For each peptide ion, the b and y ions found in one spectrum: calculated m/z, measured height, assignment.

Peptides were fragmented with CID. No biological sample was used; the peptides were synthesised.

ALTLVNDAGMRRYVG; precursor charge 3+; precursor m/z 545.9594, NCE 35
726.375: 100.00 = y13^2,
619.309: 62.99 = y11^2,
727.398: 30.13 = b7,
675.851: 28.88 = y12^2,
569.775: 20.83 = y10^2,
455.240: 20.29 = y8^2,
512.753: 8.58 = y9^2,
498.329: 6.20 = b5,
494.272: 4.61 = y4,
185.128: 4.06 = b2,
286.176: 3.50 = b3,
399.260: 3.26 = b4,
781.414: 1.69 = y6,
731.385: 1.56 = b13^2,
419.721: 1.54 = y7^2,
612.372: 1.28 = b6,
780.919: 1.07 = b14^2,
649.854: 0.96 = b12^2,
650.373: 0.73 = y5,
798.436: 0.70 = b8,
325.690: 0.43 = y5^2,
391.211: 0.40 = y6^2,
175.108: 0.34 = y2,
338.171: 0.29 = y3,
855.457: 0.20 = b9,
909.472: 0.17 = y8,
986.498: 0.10 = b10,
838.435: 0.09 = y7,
1024.499: 0.04 = y9

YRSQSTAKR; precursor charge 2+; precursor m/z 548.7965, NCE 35
922.474: 100.00 = b8,
777.421: 46.29 = y7,
175.119: 38.01 = y1,
535.262: 34.40 = b4,
467.265: 21.42 = y8^2,
303.214: 19.65 = y2,
320.172: 14.89 = b2,
562.331: 14.59 = y5,
362.175: 14.32 = b6^2,
794.379: 13.64 = b7,
374.251: 13.13 = y3,
461.741: 12.24 = b8^2,
475.299: 11.00 = y4,
407.204: 10.74 = b3,
690.389: 10.67 = y6,
723.342: 10.11 = b6,
622.294: 7.57 = b5,
389.214: 4.79 = y7^2,
268.135: 2.99 = b4^2,
238.153: 1.22 = y4^2,
281.669: 0.30 = y5^2

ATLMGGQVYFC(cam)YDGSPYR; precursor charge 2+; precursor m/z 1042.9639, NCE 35
1327.541: 100.00 = y10,
1164.478: 69.92 = y9,
1017.409: 56.20 = y8,
435.235: 35.23 = y3,
1426.610: 35.13 = y11,
857.379: 27.27 = y7,
900.379: 26.71 = y15^2,
758.387: 26.25 = b8,
956.921: 24.84 = y16^2,
579.289: 24.69 = y5,
694.315: 22.74 = y6,
921.450: 21.00 = b9,
1668.711: 18.29 = y14,
1650.693: 13.49 = b15,
1228.549: 9.70 = b11,
1068.518: 9.57 = b10,
659.318: 9.55 = b7,
1611.690: 8.62 = y13,
522.267: 8.44 = y4,
1506.639: 8.23 = b13,
1007.445: 7.93 = y17^2,
834.859: 6.94 = y14^2,
1391.612: 6.61 = b12,
1554.668: 5.50 = y12,
1563.661: 4.33 = b14,
417.217: 4.20 = b4,
474.238: 3.15 = b5,
531.260: 2.75 = b6,
1912.836: 2.54 = y16,
1910.809: 1.75 = b17,
806.348: 1.72 = y13^2,
777.838: 1.58 = y12^2,
1799.752: 1.32 = y15,
664.274: 0.99 = y10^2,
338.182: 0.41 = y2,
1747.745: 0.28 = b16